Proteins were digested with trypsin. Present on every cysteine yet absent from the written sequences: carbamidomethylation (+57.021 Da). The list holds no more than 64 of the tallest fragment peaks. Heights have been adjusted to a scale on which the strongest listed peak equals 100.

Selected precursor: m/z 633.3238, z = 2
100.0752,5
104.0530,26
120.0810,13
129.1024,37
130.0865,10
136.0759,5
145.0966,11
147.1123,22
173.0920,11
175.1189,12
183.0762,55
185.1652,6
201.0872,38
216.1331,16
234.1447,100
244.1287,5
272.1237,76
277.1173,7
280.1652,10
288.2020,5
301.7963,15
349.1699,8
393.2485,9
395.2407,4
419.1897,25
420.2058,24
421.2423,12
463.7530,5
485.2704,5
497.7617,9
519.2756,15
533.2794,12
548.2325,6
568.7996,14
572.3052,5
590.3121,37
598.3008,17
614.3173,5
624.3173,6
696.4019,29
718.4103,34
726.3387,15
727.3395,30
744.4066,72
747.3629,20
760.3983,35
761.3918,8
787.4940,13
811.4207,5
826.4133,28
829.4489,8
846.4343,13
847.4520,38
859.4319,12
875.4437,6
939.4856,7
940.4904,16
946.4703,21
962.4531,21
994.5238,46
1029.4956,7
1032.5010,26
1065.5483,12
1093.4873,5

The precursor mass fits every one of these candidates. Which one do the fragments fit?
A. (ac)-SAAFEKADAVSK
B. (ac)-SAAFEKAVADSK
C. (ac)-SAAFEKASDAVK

B, (ac)-SAAFEKAVADSK.

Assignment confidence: 0.99
Peaks accounted for: 147.1123: y1 | 234.1447: y2 | 349.1699: y3 | 420.2058: y4 | 519.2756: y5 | 590.3121: y6 | 718.4103: y7 | 847.4520: y8 | 994.5238: y9 | 497.7617: y9^2 | 1065.5483: y10 | 533.2794: y10^2 | 568.7996: y11^2 | 201.0872: b2 | 272.1237: b3 | 419.1897: b4 | 548.2325: b5 | 747.3629: b7 | 846.4343: b8 | 1032.5010: b10 | 129.1024: y1-H2O | 130.0865: y1-NH3 | 216.1331: y2-H2O | 572.3052: y6-H2O | 829.4489: y8-H2O | 183.0762: b2-H2O | 173.0920: a2 | 244.1287: a3 | 624.3173: p-H2O^2 | 277.1173: int(FE) | 120.0810: imm. F